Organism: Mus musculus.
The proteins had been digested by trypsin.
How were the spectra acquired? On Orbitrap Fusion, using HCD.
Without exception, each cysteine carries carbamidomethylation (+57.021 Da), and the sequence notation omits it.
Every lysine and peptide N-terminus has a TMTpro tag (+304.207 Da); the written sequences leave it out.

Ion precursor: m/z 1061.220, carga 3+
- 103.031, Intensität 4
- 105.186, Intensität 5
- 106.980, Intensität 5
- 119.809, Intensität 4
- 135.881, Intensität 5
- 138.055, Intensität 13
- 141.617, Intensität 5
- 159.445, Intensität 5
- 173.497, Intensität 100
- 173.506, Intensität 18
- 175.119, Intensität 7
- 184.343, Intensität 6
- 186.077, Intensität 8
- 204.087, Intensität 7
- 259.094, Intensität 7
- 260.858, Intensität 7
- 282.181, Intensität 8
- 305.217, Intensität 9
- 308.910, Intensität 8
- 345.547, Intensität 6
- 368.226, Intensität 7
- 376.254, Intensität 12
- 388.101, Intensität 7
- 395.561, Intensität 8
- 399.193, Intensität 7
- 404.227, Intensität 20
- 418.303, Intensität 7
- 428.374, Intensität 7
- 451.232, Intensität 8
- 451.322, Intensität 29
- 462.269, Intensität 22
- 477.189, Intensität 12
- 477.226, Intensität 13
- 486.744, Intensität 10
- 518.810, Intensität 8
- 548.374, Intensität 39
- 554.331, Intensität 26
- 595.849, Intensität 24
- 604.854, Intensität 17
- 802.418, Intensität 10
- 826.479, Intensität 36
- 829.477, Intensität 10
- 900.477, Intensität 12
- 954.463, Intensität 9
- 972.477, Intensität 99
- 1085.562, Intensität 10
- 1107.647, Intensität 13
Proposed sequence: APPAANPLATMSVELEEALPPTSADGTAR (prob. 0.90)
Mods: only the fixed ones | Molecular formula: C131[13C]7H226N34[15N]2O47S | Calculated mass: 3180.6297 Da | Share of listed intensity explained: 33% | Bonds covered: 7 of 28 | Source protein: H1.10 linker histone (H1f10, A0A991ENW0) | Neutral mass: 3180.638 Da | Order not fixed by the main ion series: P2-N6, P7-A9, T10-A18, P20-D25, G26-A28
Annotation:
y1: 175.119
int. PLA: 282.181
cleaved tag: 305.217
b1: 376.254
y4: 404.227
int. PPAAN: 451.232
y10++: 486.744
b6: 826.479
y10-H2O: 954.463
y10: 972.477
y11: 1085.562
b9: 1107.647